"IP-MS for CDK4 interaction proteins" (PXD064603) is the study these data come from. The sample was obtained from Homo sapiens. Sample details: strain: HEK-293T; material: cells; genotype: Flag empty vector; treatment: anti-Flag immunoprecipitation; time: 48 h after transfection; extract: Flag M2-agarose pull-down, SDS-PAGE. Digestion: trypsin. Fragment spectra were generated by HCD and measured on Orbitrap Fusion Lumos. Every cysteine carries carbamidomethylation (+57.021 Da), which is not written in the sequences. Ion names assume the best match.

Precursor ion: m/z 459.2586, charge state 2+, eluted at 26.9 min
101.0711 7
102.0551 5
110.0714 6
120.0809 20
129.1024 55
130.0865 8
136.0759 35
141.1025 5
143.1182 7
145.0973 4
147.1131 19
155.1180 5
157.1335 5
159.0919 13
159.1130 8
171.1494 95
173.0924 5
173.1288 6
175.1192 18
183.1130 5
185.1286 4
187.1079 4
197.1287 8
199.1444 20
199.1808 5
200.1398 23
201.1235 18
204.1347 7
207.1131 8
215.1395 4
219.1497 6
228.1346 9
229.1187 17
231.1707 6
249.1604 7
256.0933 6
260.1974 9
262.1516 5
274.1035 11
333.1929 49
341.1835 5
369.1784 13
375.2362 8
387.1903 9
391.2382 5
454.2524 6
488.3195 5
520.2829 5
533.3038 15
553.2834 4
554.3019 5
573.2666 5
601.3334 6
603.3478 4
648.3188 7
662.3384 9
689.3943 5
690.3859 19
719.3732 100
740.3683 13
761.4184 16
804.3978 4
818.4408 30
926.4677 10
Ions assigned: 102.0551 imm. E, 129.1024 y1-H2O, 130.0865 y1-NH3, 147.1131 y1, 159.0919 imm. W, 171.1494 a2, 173.1288 SI-CO internal, 183.1130 SI-H2O internal, 199.1444 b2, 201.1235 SI internal, 256.0933 GES-H2O internal, 274.1035 GES internal, 333.1929 y2, 387.1903 GESI internal, 533.3038 y4, 719.3732 y6, 818.4408 y7
Shortlist:
1. VVGESIWK, probability 0.99
Formula: C43H68N10O12
Matched intensity: 53%
Bonds covered: 5 of 7
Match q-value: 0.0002
Source protein: Sortilin-related receptor (SORL1, Q92673)
Protein positions: 1594-1601
Protein's organism: Homo sapiens